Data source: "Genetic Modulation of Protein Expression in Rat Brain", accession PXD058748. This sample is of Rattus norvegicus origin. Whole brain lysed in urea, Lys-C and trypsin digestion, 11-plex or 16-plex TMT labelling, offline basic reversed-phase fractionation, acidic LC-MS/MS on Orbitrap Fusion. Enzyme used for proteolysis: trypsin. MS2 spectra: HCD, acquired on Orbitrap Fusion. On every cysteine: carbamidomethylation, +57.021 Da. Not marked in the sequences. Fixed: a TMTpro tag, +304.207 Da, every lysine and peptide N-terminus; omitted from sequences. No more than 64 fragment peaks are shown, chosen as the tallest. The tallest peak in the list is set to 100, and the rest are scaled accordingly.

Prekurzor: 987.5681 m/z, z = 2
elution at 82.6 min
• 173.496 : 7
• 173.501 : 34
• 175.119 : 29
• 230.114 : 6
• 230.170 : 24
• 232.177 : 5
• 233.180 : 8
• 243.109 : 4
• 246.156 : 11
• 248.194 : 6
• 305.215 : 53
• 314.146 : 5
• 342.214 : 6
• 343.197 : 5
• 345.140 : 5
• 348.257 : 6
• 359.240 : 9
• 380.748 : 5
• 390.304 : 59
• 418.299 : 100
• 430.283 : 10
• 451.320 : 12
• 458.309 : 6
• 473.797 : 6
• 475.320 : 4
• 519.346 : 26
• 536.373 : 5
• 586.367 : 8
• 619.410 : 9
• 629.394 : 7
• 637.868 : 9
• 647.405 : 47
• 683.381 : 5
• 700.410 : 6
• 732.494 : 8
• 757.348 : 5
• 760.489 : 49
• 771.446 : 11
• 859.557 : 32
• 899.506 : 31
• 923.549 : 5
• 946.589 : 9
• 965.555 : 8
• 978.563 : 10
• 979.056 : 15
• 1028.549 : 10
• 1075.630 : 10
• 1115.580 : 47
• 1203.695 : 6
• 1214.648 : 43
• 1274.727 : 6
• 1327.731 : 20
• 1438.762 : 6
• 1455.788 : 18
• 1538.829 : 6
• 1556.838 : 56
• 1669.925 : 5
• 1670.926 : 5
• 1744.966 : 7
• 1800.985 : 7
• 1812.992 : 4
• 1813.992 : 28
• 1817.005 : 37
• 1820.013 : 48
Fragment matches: y1 175.12, y2 246.16, y3 359.24, y4 458.31, y5 586.37, y6 700.41, y7 771.45, y8 899.51, y9 1028.55, y10 1115.58, y11 1214.65, y12 1327.73, y13 1455.79, y14 1556.84, b1 418.30, b2 519.35, b3 647.41, b4 760.49, b5 859.56, b6 946.59, b7 1075.63, b8 1203.70, b9 1274.73, y3-NH3 342.21, y6-NH3 683.38, y13-NH3 1438.76, y14-H2O 1538.83, b3-H2O 629.39, a1 390.30, a3 619.41, a4 732.49, p-H2O 2+ 978.56, p-NH3 2+ 979.06, int TQ 230.11, int NQ 243.11, int QAN 314.15, int TQL 343.20, int SEQ 345.14, intact tag 305.22
Assignment: ITQLVSEQANQVLAR
Probability: 0.99
Lower-ranked matches: n/a
Theoretical neutral mass: 1973.1230 Da
Matched intensity: 73%
Measured neutral mass: 1973.122 Da